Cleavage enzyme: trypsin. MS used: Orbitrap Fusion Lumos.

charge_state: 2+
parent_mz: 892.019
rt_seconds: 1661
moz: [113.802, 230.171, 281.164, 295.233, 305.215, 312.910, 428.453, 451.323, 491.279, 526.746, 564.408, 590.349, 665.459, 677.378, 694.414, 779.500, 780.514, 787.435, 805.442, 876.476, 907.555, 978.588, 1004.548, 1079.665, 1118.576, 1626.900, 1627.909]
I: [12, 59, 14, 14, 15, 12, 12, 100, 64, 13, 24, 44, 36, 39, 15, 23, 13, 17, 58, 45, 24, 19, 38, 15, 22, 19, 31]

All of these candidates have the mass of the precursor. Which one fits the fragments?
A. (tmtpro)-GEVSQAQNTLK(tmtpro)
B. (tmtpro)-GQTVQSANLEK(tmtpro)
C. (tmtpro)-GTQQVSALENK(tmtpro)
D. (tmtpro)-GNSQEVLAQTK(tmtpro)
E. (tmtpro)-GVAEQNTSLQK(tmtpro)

Select A ((tmtpro)-GEVSQAQNTLK(tmtpro)).

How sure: 99%
Annotated peaks: y1 = 451.323; y2 = 564.408; y3 = 665.459; y4 = 779.500; y5 = 907.555; y6 = 978.588; b2 = 491.279; b3 = 590.349; b4 = 677.378; b5 = 805.442; b6 = 876.476; b7 = 1004.548; b8 = 1118.576; b5-H2O = 787.435; cleaved tag = 305.215